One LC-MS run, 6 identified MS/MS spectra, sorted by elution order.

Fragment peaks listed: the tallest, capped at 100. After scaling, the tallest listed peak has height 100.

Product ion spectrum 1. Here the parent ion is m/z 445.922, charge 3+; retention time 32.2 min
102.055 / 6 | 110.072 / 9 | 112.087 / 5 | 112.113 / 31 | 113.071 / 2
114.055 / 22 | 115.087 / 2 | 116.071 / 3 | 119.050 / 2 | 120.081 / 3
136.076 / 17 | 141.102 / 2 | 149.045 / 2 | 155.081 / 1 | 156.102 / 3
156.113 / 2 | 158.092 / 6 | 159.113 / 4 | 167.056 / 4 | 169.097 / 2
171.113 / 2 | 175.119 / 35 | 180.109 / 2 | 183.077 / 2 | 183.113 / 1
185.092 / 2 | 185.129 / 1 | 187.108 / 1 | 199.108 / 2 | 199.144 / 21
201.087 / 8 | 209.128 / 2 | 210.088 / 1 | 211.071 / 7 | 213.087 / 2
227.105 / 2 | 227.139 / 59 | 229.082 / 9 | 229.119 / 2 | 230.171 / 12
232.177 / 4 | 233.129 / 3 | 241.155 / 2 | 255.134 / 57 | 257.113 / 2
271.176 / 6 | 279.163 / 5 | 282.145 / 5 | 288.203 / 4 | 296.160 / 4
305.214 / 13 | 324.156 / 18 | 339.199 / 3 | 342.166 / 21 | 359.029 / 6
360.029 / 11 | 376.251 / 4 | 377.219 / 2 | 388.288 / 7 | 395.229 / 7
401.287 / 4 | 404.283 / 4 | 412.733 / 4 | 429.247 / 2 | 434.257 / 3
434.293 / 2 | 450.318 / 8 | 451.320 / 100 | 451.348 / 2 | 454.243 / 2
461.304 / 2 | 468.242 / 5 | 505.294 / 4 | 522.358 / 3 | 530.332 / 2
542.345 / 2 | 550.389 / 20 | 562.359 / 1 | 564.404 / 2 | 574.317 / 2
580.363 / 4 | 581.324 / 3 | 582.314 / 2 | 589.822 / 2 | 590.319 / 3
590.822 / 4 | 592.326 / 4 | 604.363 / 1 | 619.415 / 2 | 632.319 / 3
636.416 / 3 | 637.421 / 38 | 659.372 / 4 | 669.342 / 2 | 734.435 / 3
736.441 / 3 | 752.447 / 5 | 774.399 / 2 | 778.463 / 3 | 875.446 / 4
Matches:
* [TMTpro]-RTDEELLR [90%]
Formula: C50[13C]7H99N15[15N]2O19
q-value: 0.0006
Residues the ladder does not order: none
Fragment assignments: [(175.119, "y1"), (288.203, "y2"), (401.287, "y3"), (530.332, "y4"), (659.372, "y5"), (774.399, "y6"), (875.446, "y7"), (562.359, "b2"), (339.199, "b3^2"), (468.242, "b5^2"), (581.324, "b7^2"), (158.092, "y1-NH3"), (271.176, "y2-NH3"), (102.055, "imm E"), (112.087, "imm R-NH3"), (305.214, "intact tag")]

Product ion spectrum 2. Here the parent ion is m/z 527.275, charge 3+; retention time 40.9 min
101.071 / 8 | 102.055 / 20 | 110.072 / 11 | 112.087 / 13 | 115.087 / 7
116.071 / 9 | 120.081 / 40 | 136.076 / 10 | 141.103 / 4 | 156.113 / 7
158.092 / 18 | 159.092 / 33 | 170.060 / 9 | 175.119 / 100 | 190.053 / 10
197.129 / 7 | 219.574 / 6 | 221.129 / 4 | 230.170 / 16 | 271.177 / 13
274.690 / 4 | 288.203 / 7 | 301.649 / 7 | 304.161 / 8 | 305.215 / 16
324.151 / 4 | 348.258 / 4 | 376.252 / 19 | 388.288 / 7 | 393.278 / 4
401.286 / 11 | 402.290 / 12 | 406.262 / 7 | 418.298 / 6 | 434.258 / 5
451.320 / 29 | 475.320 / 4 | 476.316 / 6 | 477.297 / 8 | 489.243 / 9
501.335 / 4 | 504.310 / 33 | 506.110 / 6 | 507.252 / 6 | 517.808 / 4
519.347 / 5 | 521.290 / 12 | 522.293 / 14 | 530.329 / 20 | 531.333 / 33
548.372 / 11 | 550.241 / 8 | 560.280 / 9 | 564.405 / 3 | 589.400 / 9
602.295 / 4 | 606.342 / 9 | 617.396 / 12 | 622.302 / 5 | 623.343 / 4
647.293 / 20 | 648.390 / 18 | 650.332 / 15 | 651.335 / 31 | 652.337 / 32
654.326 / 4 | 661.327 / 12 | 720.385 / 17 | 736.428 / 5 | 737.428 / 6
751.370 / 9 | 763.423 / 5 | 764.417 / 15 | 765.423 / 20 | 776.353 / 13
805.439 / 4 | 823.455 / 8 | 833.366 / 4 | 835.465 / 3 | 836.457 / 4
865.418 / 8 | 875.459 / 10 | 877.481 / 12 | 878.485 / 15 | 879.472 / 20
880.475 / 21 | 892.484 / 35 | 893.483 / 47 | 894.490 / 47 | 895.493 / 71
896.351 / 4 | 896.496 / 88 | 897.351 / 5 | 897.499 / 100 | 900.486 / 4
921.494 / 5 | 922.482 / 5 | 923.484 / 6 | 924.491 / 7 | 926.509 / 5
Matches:
* [TMTpro]-LTEVGEPSQC[Carbamidomethyl]R [85%]
* another sequence or form [15%]
Formula: C59[13C]7H111N17[15N]2O23S
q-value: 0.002
Residues the ladder does not order: V4-E6, S8-C10
Fragment assignments: [(175.119, "y1"), (550.241, "y4"), (647.293, "y5"), (324.151, "y5^2"), (418.298, "b1"), (519.347, "b2"), (648.390, "b3"), (158.092, "y1-NH3"), (501.335, "b2-H2O"), (101.071, "imm Q"), (102.055, "imm E"), (112.087, "imm R-NH3"), (305.215, "intact tag")]

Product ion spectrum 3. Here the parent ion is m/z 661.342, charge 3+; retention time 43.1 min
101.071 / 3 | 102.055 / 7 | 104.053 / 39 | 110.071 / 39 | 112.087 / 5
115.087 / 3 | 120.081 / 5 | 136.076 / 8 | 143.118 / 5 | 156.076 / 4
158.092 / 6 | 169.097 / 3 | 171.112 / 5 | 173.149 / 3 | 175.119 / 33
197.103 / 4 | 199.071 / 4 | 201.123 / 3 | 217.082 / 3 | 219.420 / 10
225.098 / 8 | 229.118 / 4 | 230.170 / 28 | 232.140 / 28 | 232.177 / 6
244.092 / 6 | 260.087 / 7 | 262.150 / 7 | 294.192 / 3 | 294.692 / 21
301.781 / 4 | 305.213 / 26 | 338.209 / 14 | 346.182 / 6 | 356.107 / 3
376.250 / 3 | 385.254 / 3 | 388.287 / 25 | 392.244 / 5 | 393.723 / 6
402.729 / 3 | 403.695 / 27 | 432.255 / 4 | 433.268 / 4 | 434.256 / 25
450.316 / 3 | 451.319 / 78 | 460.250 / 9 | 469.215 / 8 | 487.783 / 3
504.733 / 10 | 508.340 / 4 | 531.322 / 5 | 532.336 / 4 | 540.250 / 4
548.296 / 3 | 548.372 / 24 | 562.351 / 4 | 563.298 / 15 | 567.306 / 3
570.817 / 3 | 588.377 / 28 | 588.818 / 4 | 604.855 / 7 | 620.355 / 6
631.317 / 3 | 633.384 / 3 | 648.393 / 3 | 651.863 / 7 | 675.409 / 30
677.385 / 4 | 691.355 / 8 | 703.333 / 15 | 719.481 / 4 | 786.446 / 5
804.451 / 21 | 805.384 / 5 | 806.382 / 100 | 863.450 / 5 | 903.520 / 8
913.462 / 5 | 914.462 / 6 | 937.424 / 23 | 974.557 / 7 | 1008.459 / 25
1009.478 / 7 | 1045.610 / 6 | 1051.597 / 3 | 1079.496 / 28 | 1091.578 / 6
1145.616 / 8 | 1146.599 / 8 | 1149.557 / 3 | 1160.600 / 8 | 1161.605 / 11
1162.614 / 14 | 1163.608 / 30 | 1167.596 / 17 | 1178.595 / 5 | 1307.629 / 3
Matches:
* [TMTpro]-EEQDMAAVESHK[TMTpro] [99%]
Formula: C71[13C]14H138N18[15N]4O29S
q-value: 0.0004
Residues the ladder does not order: none
Fragment assignments: [(451.319, "y1"), (588.377, "y2"), (294.692, "y2^2"), (675.409, "y3"), (338.209, "y3^2"), (804.451, "y4"), (402.729, "y4^2"), (903.520, "y5"), (974.557, "y6"), (487.783, "y6^2"), (588.818, "y8^2"), (434.256, "b1"), (563.298, "b2"), (691.355, "b3"), (806.382, "b4"), (937.424, "b5"), (1008.459, "b6"), (1079.496, "b7"), (786.446, "y4-H2O"), (393.723, "y4-H2O^2"), (143.118, "int. AV-CO"), (171.112, "int. AV"), (197.103, "int. SH-CO"), (199.071, "int. ES-H2O"), (201.123, "int. VE-CO"), (217.082, "int. ES"), (225.098, "int. SH"), (229.118, "int. VE"), (244.092, "int. QD"), (101.071, "imm Q"), (102.055, "imm E"), (104.053, "imm M"), (110.071, "imm H"), (305.213, "intact tag")]

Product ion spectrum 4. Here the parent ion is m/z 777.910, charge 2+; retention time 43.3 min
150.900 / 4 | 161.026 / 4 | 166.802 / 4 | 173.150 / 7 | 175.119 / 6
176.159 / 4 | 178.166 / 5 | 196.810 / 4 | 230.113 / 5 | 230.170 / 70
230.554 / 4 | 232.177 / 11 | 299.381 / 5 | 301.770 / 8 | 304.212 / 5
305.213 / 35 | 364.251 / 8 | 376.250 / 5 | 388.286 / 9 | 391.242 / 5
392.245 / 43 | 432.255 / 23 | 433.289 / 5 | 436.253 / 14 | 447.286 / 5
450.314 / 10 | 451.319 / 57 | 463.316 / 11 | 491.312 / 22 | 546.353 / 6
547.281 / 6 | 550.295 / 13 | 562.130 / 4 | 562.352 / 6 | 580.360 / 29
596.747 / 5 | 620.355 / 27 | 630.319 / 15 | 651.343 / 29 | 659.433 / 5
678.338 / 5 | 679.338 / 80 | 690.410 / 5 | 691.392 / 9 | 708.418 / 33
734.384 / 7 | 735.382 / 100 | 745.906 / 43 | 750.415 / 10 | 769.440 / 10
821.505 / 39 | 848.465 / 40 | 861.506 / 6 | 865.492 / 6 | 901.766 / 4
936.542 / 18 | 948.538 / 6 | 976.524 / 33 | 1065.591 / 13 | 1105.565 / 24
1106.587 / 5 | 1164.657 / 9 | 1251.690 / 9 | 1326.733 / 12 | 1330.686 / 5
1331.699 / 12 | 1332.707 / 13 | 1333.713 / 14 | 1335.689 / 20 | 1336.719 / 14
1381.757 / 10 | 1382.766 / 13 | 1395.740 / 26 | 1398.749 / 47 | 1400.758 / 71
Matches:
* [TMTpro]-AAVLSDM[Oxidation]DTVGR [90%]
Formula: C58[13C]7H112N16[15N]2O23S
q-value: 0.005
Residues the ladder does not order: S5-D6, T9-G11
Fragment assignments: [(175.119, "y1"), (432.255, "y4"), (547.281, "y5"), (376.250, "b1"), (447.286, "b2"), (546.353, "b3"), (659.433, "b4"), (861.506, "b6"), (630.319, "y6-CH4SO"), (1105.565, "b8-H2O"), (745.906, "parent-CH4SO^2"), (305.213, "intact tag")]
Likely interfering peptide: [TMTpro]-SVEDIQEK[TMTpro]/2 at m/z 778.45, with y1 451.319, b2 491.312, y2 580.360, b3 620.355, y3 708.418, b4 735.382, y4 821.505, b5 848.465, b6 976.524

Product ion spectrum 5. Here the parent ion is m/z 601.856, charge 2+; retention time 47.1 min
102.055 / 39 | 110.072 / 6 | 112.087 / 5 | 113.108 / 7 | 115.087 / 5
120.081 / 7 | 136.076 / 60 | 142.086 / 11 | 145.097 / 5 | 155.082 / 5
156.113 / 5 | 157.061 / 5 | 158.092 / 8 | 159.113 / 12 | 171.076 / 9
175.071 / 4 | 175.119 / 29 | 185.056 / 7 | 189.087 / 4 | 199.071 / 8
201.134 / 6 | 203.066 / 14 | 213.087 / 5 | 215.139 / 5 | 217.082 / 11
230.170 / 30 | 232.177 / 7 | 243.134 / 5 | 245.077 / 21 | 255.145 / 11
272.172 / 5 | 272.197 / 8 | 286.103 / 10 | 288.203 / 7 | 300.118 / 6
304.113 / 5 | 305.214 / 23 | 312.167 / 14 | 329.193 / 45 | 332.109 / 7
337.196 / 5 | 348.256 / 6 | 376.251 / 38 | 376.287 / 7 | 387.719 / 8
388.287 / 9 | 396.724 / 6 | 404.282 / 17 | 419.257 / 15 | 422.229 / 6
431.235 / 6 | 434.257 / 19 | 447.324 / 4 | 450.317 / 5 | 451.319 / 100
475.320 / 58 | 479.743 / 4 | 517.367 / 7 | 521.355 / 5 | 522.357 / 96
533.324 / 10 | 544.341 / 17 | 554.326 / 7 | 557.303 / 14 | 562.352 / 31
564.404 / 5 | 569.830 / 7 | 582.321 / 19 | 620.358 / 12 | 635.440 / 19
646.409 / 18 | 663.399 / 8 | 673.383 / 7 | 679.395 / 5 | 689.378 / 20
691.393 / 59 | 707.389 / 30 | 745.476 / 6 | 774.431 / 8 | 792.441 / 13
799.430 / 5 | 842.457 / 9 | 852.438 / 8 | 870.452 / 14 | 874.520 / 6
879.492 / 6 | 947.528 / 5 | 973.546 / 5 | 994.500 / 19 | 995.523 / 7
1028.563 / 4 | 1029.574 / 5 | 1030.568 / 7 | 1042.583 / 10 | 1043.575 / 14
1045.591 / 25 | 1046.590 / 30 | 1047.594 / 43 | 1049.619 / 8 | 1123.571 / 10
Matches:
* [TMTpro]-VIEVEGPR [90%]
Formula: C47[13C]7H92N12[15N]2O16
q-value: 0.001
Residues the ladder does not order: none
Fragment assignments: [(175.119, "y1"), (272.172, "y2"), (329.193, "y3"), (557.303, "y5"), (799.430, "y7"), (404.282, "b1"), (517.367, "b2"), (646.409, "b3"), (745.476, "b4"), (874.520, "b5"), (158.092, "y1-NH3"), (255.145, "y2-NH3"), (312.167, "y3-NH3"), (376.287, "a1"), (102.055, "imm E"), (112.087, "imm R-NH3"), (305.214, "intact tag")]

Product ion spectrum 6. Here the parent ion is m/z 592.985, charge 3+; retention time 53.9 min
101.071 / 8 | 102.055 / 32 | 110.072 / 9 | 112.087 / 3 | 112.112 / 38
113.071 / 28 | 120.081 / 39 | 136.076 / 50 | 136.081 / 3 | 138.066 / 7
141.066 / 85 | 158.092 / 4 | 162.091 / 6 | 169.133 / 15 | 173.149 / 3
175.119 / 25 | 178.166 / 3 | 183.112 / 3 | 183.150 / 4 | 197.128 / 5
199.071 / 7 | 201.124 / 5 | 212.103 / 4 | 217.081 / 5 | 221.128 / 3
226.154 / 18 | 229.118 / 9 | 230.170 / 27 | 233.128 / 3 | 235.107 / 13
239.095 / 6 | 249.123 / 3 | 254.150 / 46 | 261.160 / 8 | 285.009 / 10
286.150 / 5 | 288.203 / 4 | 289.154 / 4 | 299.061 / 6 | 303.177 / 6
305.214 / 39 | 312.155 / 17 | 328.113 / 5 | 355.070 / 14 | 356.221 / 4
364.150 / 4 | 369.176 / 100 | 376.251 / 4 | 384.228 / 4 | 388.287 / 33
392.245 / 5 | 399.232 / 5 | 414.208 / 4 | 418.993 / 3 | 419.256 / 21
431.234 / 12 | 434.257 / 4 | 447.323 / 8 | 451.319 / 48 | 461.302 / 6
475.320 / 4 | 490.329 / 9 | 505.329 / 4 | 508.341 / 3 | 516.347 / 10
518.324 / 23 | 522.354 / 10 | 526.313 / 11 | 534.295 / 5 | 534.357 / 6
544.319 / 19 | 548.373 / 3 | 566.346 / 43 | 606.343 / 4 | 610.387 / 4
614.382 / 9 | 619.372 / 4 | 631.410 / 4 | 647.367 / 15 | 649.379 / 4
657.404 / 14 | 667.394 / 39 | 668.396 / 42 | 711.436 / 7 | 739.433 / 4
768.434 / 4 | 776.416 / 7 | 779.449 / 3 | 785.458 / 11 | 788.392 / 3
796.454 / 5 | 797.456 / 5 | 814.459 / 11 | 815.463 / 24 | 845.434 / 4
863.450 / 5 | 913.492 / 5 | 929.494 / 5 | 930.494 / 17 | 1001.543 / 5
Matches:
* [TMTpro]-NVEESEQLLQQR [90%]
Formula: C68[13C]7H126N20[15N]2O27
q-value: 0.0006
Residues the ladder does not order: none
Fragment assignments: [(175.119, "y1"), (303.177, "y2"), (431.234, "y3"), (544.319, "y4"), (657.404, "y5"), (785.458, "y6"), (1001.543, "y8"), (419.256, "b1"), (518.324, "b2"), (647.367, "b3"), (776.416, "b4"), (863.450, "b5"), (158.092, "y1-NH3"), (286.150, "y2-NH3"), (414.208, "y3-NH3"), (768.434, "y6-NH3"), (845.434, "b5-H2O"), (490.329, "a2"), (619.372, "a3"), (101.071, "imm Q"), (102.055, "imm E"), (112.087, "imm R-NH3"), (305.214, "intact tag")]

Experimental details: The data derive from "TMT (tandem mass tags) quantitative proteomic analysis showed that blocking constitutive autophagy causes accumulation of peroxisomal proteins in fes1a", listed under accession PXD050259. The material is from Arabidopsis thaliana. Recorded for this sample: material: seedlings; medium: MS solid medium. Enzyme used for proteolysis: trypsin. Fragmentation by HCD; spectra measured on Q Exactive HF.